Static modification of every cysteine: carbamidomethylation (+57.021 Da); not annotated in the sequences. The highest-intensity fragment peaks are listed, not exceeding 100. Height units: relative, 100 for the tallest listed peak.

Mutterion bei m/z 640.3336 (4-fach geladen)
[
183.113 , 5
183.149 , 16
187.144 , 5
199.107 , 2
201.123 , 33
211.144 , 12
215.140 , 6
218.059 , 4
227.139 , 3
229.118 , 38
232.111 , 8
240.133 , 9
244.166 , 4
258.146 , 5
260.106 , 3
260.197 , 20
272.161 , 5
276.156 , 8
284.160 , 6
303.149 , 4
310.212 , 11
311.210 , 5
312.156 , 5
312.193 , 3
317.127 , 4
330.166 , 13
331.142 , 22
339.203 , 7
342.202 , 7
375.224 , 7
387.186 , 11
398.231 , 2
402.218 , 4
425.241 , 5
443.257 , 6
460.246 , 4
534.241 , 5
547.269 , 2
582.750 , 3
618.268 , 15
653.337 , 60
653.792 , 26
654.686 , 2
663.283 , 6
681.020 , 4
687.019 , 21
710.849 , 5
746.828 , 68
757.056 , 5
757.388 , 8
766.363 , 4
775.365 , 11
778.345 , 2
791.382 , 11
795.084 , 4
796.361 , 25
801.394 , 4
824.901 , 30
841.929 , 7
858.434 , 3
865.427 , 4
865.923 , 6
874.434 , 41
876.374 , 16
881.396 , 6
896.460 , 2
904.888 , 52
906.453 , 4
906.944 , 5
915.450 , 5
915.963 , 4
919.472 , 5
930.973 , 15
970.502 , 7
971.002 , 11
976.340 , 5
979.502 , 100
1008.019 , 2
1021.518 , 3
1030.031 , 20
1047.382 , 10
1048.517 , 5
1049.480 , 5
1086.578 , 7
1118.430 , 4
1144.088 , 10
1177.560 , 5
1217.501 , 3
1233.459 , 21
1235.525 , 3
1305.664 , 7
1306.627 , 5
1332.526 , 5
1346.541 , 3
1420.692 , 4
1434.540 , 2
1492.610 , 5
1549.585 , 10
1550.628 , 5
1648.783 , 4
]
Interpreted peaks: 276.156 is y2, 534.241 is y4, 663.283 is y5, 791.382 is y6, 919.472 is y7, 460.246 is y7²⁺, 1048.517 is y8, 1177.560 is y9, 1305.664 is y10, 653.337 is y10²⁺, 1420.692 is y11, 710.849 is y11²⁺, 775.365 is y12²⁺, 1648.783 is y13, 824.901 is y13²⁺, 874.434 is y14²⁺, 930.973 is y15²⁺, 979.502 is y16²⁺, 1030.031 is y17²⁺, 687.019 is y17³⁺, 1086.578 is y18²⁺, 1144.088 is y19²⁺, 272.161 is b3, 387.186 is b4, 258.146 is y2-H2O, 766.363 is y12-H2O²⁺, 865.427 is y14-H2O²⁺, 865.923 is y14-NH3²⁺, 970.502 is y16-H2O²⁺, 971.002 is y16-NH3²⁺, 1021.518 is y17-NH3²⁺, 244.166 is a3, 183.149 is internal PI-CO, 187.144 is internal LT-CO, 199.107 is internal TP, 201.123 is internal ID-CO, 211.144 is internal PI, 215.140 is internal LT, 229.118 is internal ID, 310.212 is internal PIV, 312.156 is internal DLT-H2O, 312.193 is internal LTP, 330.166 is internal DLT, 342.202 is internal IDL
Proposed sequence: SAIDLTPIVVEDKEEKKEEEEK [confident]
Modifications: none
Formula: C110H184N26O43
Calculated mass: 2557.3011 Da
Share of listed intensity explained: 55%
Bond coverage: 17 of 21
Protein: Chromodomain-helicase-DNA-binding protein 4 (CHD4, Q14839)
Residues: 1648-1669

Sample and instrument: This sample is of Homo sapiens origin. Experimental condition: strain: U2OS; treatment: hydroxyurea; time: 2 h; extract: His10-SUMO-2 conjugate purification (denaturing). The digesting enzyme was trypsin. MS/MS fragmentation: HCD.